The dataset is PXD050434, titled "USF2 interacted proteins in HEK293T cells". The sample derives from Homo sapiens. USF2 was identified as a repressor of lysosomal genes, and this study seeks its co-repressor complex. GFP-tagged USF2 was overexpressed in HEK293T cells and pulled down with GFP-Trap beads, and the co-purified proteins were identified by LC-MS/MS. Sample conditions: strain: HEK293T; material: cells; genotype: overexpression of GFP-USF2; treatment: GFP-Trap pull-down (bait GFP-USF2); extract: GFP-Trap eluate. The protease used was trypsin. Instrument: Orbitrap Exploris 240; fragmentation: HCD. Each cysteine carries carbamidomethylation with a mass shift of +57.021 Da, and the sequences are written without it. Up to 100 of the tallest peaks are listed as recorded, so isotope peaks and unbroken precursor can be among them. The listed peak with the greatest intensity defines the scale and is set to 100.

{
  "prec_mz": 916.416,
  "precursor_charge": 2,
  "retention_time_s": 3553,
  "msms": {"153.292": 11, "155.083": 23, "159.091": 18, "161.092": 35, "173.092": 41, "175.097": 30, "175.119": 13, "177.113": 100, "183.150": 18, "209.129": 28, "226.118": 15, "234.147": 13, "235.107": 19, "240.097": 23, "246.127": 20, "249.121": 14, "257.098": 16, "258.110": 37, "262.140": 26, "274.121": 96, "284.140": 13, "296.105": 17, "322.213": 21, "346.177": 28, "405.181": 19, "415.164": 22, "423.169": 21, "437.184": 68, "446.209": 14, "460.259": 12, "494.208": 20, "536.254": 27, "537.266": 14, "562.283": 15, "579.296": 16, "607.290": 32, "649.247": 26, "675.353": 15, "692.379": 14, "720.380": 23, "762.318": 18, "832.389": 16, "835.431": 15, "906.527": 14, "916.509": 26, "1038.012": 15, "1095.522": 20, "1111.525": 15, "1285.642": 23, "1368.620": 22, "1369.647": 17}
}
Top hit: LCYVALDFEQEMATAA 99%
Elemental formula: C80H122N18O27S2; Explained intensity: 36%; Cleavages seen: 9 of 15; Precursor neutral mass: 1830.817 Da
Interpreted peaks: 161.09 -> y2, 246.13 -> a2, 262.14 -> y3, 274.12 -> b2, 423.17 -> internal CYV, 437.18 -> b3, 446.21 -> y5-H2O, 494.21 -> internal CYVA, 536.25 -> b4, 579.30 -> a5, 607.29 -> b5, 692.38 -> a6, 720.38 -> b6, 1111.53 -> b9, 1368.62 -> b11